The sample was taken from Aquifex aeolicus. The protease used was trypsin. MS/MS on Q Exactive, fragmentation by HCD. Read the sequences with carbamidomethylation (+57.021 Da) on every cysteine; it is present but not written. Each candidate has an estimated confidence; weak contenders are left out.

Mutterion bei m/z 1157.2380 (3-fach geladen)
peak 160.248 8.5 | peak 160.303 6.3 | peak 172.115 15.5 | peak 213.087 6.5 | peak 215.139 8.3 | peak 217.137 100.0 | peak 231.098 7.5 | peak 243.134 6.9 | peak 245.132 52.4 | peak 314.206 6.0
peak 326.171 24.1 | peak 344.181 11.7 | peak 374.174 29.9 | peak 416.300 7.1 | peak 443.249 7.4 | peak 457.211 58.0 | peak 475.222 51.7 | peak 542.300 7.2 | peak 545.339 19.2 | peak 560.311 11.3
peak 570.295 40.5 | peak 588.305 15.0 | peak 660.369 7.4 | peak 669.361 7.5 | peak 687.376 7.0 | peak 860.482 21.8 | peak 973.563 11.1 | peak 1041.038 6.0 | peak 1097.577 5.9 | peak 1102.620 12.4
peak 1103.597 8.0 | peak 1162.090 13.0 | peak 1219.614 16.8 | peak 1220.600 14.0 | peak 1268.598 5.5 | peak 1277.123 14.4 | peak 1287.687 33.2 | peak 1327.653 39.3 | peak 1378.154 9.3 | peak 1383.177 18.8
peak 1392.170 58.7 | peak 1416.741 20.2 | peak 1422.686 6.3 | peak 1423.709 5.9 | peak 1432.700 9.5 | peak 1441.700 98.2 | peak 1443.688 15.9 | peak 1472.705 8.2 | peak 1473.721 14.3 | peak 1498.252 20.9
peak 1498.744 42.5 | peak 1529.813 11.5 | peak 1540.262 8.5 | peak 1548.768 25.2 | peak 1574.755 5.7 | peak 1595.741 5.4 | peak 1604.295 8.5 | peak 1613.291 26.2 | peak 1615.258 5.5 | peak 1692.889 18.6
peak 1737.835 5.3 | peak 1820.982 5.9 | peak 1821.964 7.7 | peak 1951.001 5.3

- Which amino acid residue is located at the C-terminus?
  Lysine, written K.

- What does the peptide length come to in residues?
  Residue count: 29.

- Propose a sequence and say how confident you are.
  MIETIVETDDELMEKYLEGQEISIDELRK
Estimated confidence: 99%

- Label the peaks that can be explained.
  213.09 (int. ET-H2O); 215.14 (int. TI); 217.14 (a2); 231.10 (int. ET); 243.13 (int. IE); 245.13 (b2); 314.21 (int. TIV); 326.17 (int. IET-H2O); 344.18 (int. IET); 374.17 (b3); 416.30 (y3); 443.25 (int. ETIV); 457.21 (b4-H2O); 475.22 (b4); 545.34 (y4); 560.31 (a5); 570.30 (b5-H2O); 588.31 (b5); 660.37 (y5); 669.36 (b6-H2O); 687.38 (b6); 860.48 (y7); 973.56 (y8); 1041.04 (y17++); 1097.58 (y18++); 1102.62 (y9); 1162.09 (y19++); 1219.61 (y20++); 1268.60 (y21-NH3++); 1277.12 (y21++); 1287.69 (y11); 1327.65 (y22++); 1383.18 (y23-H2O++); 1392.17 (y23++); 1416.74 (y12); 1432.70 (y24-H2O++); 1441.70 (y24++); 1498.25 (y25++); 1498.74 (y25++ M+1); 1529.81 (y13); 1540.26 (y26-NH3++); 1548.77 (y26++); 1604.30 (y27-H2O++); 1613.29 (y27++); 1692.89 (y14); 1820.98 (y15)

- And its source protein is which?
  Elongation factor G (fusA, O66428), residues 219 to 247.

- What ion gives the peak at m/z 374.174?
  m/z 374.174: b3, the first 3 residues (MIE), charge 1+.

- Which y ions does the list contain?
  y3, y4, y5, y7, y8, y9, y11, y12, y13, y14, y15, y17, y18, y19, y20, y21, y22, y23, y24, y25, y26 and y27.

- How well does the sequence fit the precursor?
  +0.9 ppm, based on a calculated m/z of 1157.2370.